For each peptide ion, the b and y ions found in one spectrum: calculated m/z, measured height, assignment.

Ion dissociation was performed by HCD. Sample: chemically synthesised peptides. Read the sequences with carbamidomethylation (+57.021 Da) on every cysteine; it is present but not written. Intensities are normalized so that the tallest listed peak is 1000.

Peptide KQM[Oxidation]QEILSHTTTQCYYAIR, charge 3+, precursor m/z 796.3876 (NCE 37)
175.119[646] "y1"
257.161[125] "b2"
288.203[83] "y2"
359.240[156] "y3"
487.752[52] "b8²⁺"
522.303[240] "y4"
556.282[94] "b9²⁺"
606.806[94] "b10²⁺"
661.297[125] "b5"
685.367[250] "y5"
707.333[146] "y11²⁺"
774.381[198] "b6"
845.397[594] "y6"
863.933[52] "y14²⁺"
887.466[146] "b7"
973.456[417] "y7"
1074.504[614] "y8"
1111.556[73] "b9"
1175.551[979] "y9"
1276.599[1000] "y10"
1413.658[177] "y11"
1500.690[250] "y12"
1613.774[104] "y13"

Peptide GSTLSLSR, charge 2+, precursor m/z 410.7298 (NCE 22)
145.061[67] "b2"
175.119[33] "y1"
246.108[83] "b3"
262.151[83] "y2"
288.179[33] "y5²⁺"
338.703[100] "y6²⁺"
359.193[33] "b4"
375.235[150] "y3"
462.267[1000] "y4"
575.351[383] "y5"
676.399[183] "y6"

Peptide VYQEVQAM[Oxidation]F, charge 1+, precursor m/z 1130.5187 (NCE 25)
263.139[60] "b2"
313.122[250] "y2"
384.159[230] "y3"
391.198[290] "b3"
512.217[720] "y4"
520.240[1000] "b4"
611.286[340] "y5"
619.309[740] "b5"
740.328[90] "y6"
747.367[540] "b6"
818.404[850] "b7"
868.387[140] "y7"
965.440[370] "b8"
1031.450[30] "y8"

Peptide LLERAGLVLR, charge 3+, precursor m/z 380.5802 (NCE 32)
175.119[200] "y1"
227.175[20] "b2"
288.203[70] "y2"
387.271[80] "y3"
392.761[170] "y7²⁺"
457.283[630] "y8²⁺"
500.355[20] "y4"
513.825[1000] "y9²⁺"
557.377[70] "y5"
628.414[130] "y6"
640.378[70] "b6"
753.462[10] "b7"
852.530[30] "b8"

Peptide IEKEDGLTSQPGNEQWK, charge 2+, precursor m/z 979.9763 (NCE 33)
147.113[50] "y1"
243.134[60] "b2"
333.192[180] "y2"
371.229[30] "b3"
461.251[70] "y3"
500.271[140] "b4"
590.293[50] "y4"
615.298[140] "b5"
644.320[50] "y11²⁺"
672.320[50] "b6"
704.336[40] "y5"
761.358[50] "y6"
785.404[90] "b7"
858.410[1000] "y7"
858.913[170] "y15²⁺"
886.452[50] "b8"
923.434[50] "y16²⁺"
973.484[40] "b9"
986.469[30] "y8"
1073.501[150] "y9"
1101.542[120] "b10"
1174.549[220] "y10"
1287.633[30] "y11"
1344.654[120] "y12"
1459.681[60] "y13"
1588.724[40] "y14"

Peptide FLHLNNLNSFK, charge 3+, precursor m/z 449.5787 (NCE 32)
147.113[590] "y1"
294.181[520] "y2"
381.213[490] "y3"
398.219[420] "b3"
495.256[1000] "y4"
511.303[170] "b4"
608.340[100] "y5"
625.346[250] "b5"
722.383[310] "y6"
739.389[600] "b6"
836.426[90] "y7"

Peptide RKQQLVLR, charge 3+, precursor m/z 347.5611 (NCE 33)
143.105[30] "b2²⁺"
175.119[1000] "y1"
207.135[80] "b3²⁺"
285.203[200] "b2"
288.203[490] "y2"
387.271[700] "y3"
413.262[150] "b3"
500.355[350] "y4"
541.320[100] "b4"
628.414[70] "y5"

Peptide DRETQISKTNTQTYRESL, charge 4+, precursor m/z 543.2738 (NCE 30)
132.102[375] "y1"
219.134[75] "y2"
251.616[25] "b4²⁺"
272.135[50] "b2"
315.646[100] "b5²⁺"
372.188[50] "b6²⁺"
384.698[75] "y6²⁺"
401.178[100] "b3"
425.549[25] "b11³⁺"
479.751[50] "b8²⁺"
499.251[100] "y8²⁺"
502.226[250] "b4"
504.278[200] "y4"
514.270[100] "y13³⁺"
587.297[225] "b10²⁺"
608.306[50] "b15³⁺"
630.284[700] "b5"
637.820[175] "b11²⁺"
651.320[50] "b16³⁺"
667.341[525] "y5"
670.844[50] "y11²⁺"
680.331[200] "b17³⁺"
701.850[50] "b12²⁺"
714.360[225] "y12²⁺"
743.368[275] "b6"
768.389[1000] "y6"
770.902[125] "y13²⁺"
830.400[125] "b7"
896.447[75] "y7"
958.495[50] "b8"